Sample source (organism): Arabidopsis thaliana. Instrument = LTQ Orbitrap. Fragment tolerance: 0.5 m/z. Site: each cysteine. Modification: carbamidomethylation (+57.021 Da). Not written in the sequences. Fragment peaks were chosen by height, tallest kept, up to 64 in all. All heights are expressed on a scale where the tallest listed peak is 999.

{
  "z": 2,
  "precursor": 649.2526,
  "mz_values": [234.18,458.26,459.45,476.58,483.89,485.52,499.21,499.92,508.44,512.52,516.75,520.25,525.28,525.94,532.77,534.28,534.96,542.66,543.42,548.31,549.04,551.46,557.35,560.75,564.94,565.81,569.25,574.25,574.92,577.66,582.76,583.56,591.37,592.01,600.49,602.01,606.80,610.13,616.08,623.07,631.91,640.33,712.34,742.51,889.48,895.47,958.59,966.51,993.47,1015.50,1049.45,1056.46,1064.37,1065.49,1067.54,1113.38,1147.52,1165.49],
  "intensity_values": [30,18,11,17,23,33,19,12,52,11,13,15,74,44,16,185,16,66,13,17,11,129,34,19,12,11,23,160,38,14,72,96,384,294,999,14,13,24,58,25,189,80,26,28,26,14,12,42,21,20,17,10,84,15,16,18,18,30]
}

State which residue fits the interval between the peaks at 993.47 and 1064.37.
Taking the difference yields 70.90, in agreement with alanine (A), residue mass 71.04.

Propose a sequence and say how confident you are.
#1 ALGS[+79.9663]FRS[+79.9663]NATN	very high, 99%

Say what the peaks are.
234.18 y2, 458.26 b5-H3PO4, 483.89 b9-H3PO4++, 508.44 y9-H3PO4++, 534.28 b10-H3PO4++, 557.35 y9++, 569.25 y5-NH3, 574.25 b10-H2O++, 583.56 b10++, 600.49 precursor-H3PO4++, 640.33 precursor-H2O++, 712.34 b6, 889.48 y7, 895.47 b8-H3PO4, 966.51 b9-H3PO4, 993.47 b8, 1015.50 y9-H3PO4, 1064.37 b9, 1065.49 b9 isotope, 1067.54 b10-H3PO4, 1165.49 b10

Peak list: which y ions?
y2, y7 and y9.

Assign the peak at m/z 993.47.
The ion observed at m/z 993.47 is b8. It represents the first 8 residues (ALGSFRSN), charge 1+.

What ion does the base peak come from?
The ion precursor-H3PO4++ accounts for m/z 600.49: the whole peptide after loss of phosphoric acid.

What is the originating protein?
Aquaporin PIP2-7 (PIP2-7, P93004), residues 270 to 280.